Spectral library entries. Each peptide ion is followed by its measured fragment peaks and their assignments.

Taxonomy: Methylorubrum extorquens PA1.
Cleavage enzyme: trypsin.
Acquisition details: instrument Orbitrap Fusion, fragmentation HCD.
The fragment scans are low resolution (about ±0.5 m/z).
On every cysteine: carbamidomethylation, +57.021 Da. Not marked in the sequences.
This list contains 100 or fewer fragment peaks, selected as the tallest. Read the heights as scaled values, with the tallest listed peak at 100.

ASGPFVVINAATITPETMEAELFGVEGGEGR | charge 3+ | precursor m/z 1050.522
- (175.1 7) y1
- (197.2 6)
- (227.1 15)
- (232.1 24) y2
- (243.0 12)
- (301.7 8)
- (310.1 16)
- (328.2 8)
- (361.1 8) y3
- (372.3 7)
- (383.3 7)
- (389.3 7)
- (411.3 8)
- (415.2 8)
- (418.1 13)
- (443.2 11)
- (446.3 6)
- (453.2 7)
- (459.1 9)
- (461.3 8)
- (468.2 9)
- (470.3 8)
- (475.3 50) y5
- (526.3 6)
- (531.3 10)
- (541.4 8) b6-H2O
- (559.3 17) b6
- (569.5 7)
- (570.4 8)
- (572.0 6)
- (582.5 12)
- (588.3 21)
- (604.4 39) y6
- (605.5 7) y6 iso1
- (637.6 8)
- (640.3 6)
- (644.4 7)
- (651.3 7)
- (658.4 18) b7
- (659.5 8) b7 iso1
- (684.6 10)
- (689.4 7)
- (703.4 25) y7
- (704.8 9)
- (735.4 6)
- (742.4 12) y8-H2O
- (744.3 11)
- (752.6 7)
- (760.4 100) y8
- (761.4 21) y8 iso1
- (766.5 9)
- (771.4 8) b8
- (803.8 8)
- (831.7 8)
- (859.2 7)
- (867.6 7) b9-H2O
- (869.0 15)
- (869.6 7)
- (870.7 7)
- (889.2 15)
- (890.4 7)
- (907.6 42) y9
- (909.5 7)
- (938.8 9)
- (943.6 16)
- (944.3 17)
- (955.0 7) y18(2+)
- (963.0 8)
- (973.6 14)
- (985.6 7)
- (998.1 7)
- (1000.9 8)
- (1020.6 17) y10
- (1021.6 16)
- (1024.8 18)
- (1027.6 13) b11
- (1030.5 8)
- (1032.9 9)
- (1034.1 8)
- (1037.2 20)
- (1038.8 8)
- (1041.8 23)
- (1043.4 14)
- (1044.2 9)
- (1046.3 18)
- (1053.7 8)
- (1060.9 8)
- (1091.3 6)
- (1111.7 10) b12-NH3
- (1122.9 12)
- (1126.8 8)
- (1128.7 6) b12
- (1131.5 7) y11-H2O
- (1149.7 12) y11
- (1180.5 7)
- (1220.7 18) y12
- (1223.8 15) b13-H2O
- (1241.8 11) b13
- (1342.7 13) b14
- (1343.9 7) b14 iso1
Confidence: secure

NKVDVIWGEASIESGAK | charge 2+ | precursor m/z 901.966
- (112.3 10)
- (129.2 16) y1-H2O
- (136.1 16)
- (143.1 16)
- (147.3 9) y1
- (159.1 7) W immonium
- (169.1 8)
- (171.2 8)
- (173.1 7)
- (175.2 11)
- (209.2 15)
- (223.1 34)
- (226.1 15) b2-NH3
- (229.1 14)
- (243.2 21) b2
- (244.1 7)
- (251.1 55)
- (272.1 10)
- (300.2 12)
- (322.1 43)
- (324.3 10) b3-H2O
- (325.2 7)
- (330.2 11)
- (342.1 16) b3
- (362.1 11) y4
- (387.2 8)
- (424.3 7)
- (452.3 7)
- (457.1 11) b4 or b8(2+)
- (556.5 18) b5
- (557.5 8) b5 iso1
- (570.3 10)
- (573.3 7)
- (575.4 7)
- (595.6 9)
- (596.6 7)
- (604.3 10) y6
- (607.4 6)
- (610.7 7)
- (611.6 16)
- (615.3 7)
- (633.5 7)
- (650.0 10)
- (651.6 9) b6-H2O
- (655.6 8)
- (659.2 20)
- (660.1 9)
- (661.6 9)
- (669.5 22) b6
- (670.3 7)
- (671.5 11)
- (674.0 7) y13(2+)
- (676.1 8)
- (684.5 12)
- (685.3 8)
- (691.4 9) y7
- (695.7 9)
- (700.4 7)
- (713.3 8)
- (744.1 7)
- (760.4 7)
- (762.6 19) y8
- (772.3 8)
- (799.9 7)
- (807.6 14)
- (819.2 7)
- (821.6 11)
- (827.7 10)
- (835.1 7)
- (845.0 7) y16(2+)
- (856.0 18)
- (869.0 10)
- (884.2 22)
- (885.4 11)
- (893.1 32) prec-H2O(2+)
- (893.9 16)
- (928.8 15)
- (942.5 7)
- (948.6 24) y10
- (949.4 9) y10 iso1
- (978.2 7)
- (1026.9 100)
- (1027.7 23)
- (1055.8 9)
- (1077.6 42)
- (1078.2 15)
- (1133.3 32)
- (1134.5 53) y11
- (1135.6 13) y11 iso1
- (1142.1 74)
- (1143.0 11)
- (1191.6 29)
- (1227.1 15)
- (1247.7 33) y12
- (1248.7 6) y12 iso1
- (1346.7 10) y13
- (1461.8 17) y14
- (1462.9 9) y14 iso1
- (1560.9 11) y15
- (1561.9 6) y15 iso1
Confidence: secure